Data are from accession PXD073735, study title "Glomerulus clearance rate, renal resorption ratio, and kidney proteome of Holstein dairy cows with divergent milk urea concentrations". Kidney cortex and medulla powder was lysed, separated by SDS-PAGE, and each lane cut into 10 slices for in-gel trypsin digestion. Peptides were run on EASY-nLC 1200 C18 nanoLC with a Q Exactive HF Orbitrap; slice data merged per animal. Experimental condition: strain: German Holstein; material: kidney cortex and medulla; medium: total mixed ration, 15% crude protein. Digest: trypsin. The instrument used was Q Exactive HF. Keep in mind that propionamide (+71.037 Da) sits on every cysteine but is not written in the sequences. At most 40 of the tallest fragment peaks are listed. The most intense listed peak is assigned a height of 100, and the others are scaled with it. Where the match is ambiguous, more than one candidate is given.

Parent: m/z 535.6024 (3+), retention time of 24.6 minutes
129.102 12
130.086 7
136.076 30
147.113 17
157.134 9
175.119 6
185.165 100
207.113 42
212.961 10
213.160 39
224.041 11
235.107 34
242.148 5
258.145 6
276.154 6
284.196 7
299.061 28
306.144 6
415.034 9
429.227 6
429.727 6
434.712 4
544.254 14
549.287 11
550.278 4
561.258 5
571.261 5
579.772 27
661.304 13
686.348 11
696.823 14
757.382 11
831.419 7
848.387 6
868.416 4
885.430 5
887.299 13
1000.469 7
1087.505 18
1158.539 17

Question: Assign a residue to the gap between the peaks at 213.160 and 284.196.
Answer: The separation is 71.036, consistent with alanine (A) at residue mass 71.037.

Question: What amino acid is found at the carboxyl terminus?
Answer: It is lysine (K).

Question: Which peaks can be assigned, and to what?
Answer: [(147.113, "y1"), (276.154, "y2"), (549.287, "y5"), (686.348, "y6"), (757.382, "y7"), (1000.469, "y9"), (1087.505, "y10"), (544.254, "y10²⁺"), (1158.539, "y11"), (579.772, "y11²⁺"), (661.304, "y12²⁺"), (696.823, "y13²⁺"), (213.160, "b2"), (284.196, "b3"), (129.102, "y1-H2O"), (130.086, "y1-NH3"), (258.145, "y2-H2O"), (868.416, "y8-NH3"), (434.712, "y8-NH3²⁺"), (571.261, "y11-NH3²⁺"), (185.165, "a2"), (207.113, "internal AY-CO"), (235.107, "internal AY"), (306.144, "internal AYA"), (136.076, "imm(Y)")]

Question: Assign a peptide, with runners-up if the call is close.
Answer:
1. LVAYASDQAHSSVEK: firm